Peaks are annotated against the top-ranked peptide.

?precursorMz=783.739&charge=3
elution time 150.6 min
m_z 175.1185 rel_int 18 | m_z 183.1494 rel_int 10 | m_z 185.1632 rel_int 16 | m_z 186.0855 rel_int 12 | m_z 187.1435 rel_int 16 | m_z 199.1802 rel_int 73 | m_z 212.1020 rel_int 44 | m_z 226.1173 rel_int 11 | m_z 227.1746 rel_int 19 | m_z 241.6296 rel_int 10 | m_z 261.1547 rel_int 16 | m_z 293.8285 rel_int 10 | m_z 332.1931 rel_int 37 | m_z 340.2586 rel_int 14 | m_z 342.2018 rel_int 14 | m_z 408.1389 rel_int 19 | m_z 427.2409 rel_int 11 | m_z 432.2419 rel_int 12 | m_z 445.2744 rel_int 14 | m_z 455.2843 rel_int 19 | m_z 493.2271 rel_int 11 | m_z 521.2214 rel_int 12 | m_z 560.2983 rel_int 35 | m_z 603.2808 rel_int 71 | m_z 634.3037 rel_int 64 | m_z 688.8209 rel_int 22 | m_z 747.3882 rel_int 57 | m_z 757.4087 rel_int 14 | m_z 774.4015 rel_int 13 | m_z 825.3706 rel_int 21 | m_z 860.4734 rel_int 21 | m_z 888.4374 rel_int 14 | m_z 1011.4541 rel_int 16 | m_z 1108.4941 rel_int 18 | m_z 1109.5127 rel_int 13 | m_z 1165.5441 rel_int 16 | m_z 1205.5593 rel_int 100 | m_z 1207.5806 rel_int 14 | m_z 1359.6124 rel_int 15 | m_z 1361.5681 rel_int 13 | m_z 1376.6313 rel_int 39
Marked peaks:
ion	m/z
a2	199.1802
b5	634.3037
b6	747.3882
int. PN	212.1020
y12	1376.6313
y3	332.1931
y5	560.2983
y12++	688.8209
b7	860.4734
int. DLIL	455.2843
b2	227.1746
int. YED	408.1389
y2	261.1547
y10	1165.5441
y12-NH3	1359.6124
int. DLI	342.2018
y4	445.2744
int. LIL	340.2586
y8	888.4374
y7	774.4015
int. IYED	521.2214
int. AN	186.0855
y9-NH3++	493.2271
Candidates:
1. LIYEDLILPNYNNDVDIANK (confidence 99%)
Molecular formula: C106H165N25O35
Monoisotopic mass: 2348.1900 Da
Share of listed intensity explained: 60%
Bonds covered: 12 of 19
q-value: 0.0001
Species: Saccharomyces cerevisiae
Precursor neutral mass: 2348.195 Da

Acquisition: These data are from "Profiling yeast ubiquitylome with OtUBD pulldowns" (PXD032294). This one is from Saccharomyces cerevisiae. Experimental condition: material: whole cell lysate, affinity pulldown eluate; medium: YPD; time: mid-exponential phase. For digestion, trypsin was used. Spectrometer: Q Exactive.